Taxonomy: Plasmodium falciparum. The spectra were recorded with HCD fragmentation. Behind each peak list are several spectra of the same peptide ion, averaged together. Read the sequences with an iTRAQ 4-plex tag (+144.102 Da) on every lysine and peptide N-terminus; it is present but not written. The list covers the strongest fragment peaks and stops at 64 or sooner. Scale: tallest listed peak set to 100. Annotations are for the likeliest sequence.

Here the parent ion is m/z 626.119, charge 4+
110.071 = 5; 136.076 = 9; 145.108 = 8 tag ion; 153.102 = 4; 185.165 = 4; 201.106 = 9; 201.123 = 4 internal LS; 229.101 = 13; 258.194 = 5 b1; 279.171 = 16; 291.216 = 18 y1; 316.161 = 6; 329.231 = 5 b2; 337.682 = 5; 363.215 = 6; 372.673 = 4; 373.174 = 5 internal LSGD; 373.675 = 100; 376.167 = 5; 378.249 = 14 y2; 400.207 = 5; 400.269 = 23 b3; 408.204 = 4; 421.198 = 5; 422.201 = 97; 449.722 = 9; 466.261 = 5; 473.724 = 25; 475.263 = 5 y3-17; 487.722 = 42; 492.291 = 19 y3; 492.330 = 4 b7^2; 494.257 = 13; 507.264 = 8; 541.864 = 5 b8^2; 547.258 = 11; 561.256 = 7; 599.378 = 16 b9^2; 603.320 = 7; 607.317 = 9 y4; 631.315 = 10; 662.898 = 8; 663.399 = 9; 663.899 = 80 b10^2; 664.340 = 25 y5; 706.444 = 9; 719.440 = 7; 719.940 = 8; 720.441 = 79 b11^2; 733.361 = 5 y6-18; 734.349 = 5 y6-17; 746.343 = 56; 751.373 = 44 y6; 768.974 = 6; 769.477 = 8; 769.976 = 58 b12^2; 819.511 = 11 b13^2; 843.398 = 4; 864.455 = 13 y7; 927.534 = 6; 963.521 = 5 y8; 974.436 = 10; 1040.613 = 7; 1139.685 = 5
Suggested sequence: IAAPLTKVDEIVVLSGDNSK (99%)
Modifications: only the fixed ones; Molecular formula: C103[13C]9H193N26[15N]3O34; Calculated monoisotopic mass: 2500.4478 Da; Share of listed intensity explained: 44%; Order taken from the database: P4-K7